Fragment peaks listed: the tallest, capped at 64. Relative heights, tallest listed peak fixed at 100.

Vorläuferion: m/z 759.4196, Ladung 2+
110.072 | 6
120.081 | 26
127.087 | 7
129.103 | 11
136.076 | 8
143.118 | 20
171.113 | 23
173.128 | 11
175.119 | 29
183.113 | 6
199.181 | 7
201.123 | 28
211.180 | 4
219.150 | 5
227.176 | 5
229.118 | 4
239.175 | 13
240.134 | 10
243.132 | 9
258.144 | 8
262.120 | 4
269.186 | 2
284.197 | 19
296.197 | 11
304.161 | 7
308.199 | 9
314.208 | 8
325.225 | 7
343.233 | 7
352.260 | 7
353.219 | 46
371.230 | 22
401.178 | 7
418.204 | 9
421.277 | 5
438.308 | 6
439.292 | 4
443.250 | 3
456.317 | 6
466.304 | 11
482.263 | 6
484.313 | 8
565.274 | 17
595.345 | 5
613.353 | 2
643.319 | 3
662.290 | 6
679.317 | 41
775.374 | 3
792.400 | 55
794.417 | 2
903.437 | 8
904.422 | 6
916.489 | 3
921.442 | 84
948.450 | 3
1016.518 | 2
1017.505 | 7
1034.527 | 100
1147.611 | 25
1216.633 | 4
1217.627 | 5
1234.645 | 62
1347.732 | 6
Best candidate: GLISLLELNFNER, 0.99
Calculated monoisotopic mass: 1516.8249 Da
Precursor mass error: -0.2 ppm
Explained intensity: 85%
Bond coverage: 11 of 12
From protein: Uncharacterized protein (DPMN_083593, A0A9D4BHU8)
Observed mass: 1516.825 Da
Residues the ladder does not order: G1-L2
What each peak is: immonium F at 120.081; a2 at 143.118; b2 at 171.113; internal IS-CO at 173.128; y1 at 175.119; internal IS-H2O at 183.113; internal LI-CO at 199.181; internal IS at 201.123; internal LI at 227.176; internal LE at 243.132; internal NF at 262.120; b3 at 284.197; internal LIS-H2O at 296.197; y2 at 304.161; internal LIS at 314.208; a4 at 343.233; b4-H2O at 353.219; b4 at 371.230; y3-NH3 at 401.178; y3 at 418.204; internal SLLE at 443.250; a5 at 456.317; b5-H2O at 466.304; b5 at 484.313; y4 at 565.274; y5-NH3 at 662.290; y5 at 679.317; y6-NH3 at 775.374; y6 at 792.400; y7-H2O at 903.437; y7-NH3 at 904.422; y7 at 921.442; y8-H2O at 1016.518; y8-NH3 at 1017.505; y8 at 1034.527; y9 at 1147.611; y10-H2O at 1216.633; y10-NH3 at 1217.627; y10 at 1234.645; y11 at 1347.732

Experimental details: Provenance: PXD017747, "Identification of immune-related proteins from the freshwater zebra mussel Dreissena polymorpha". Organism: Dreissena polymorpha. Protein digestion was performed with trypsin. Instrument = Q Exactive HF.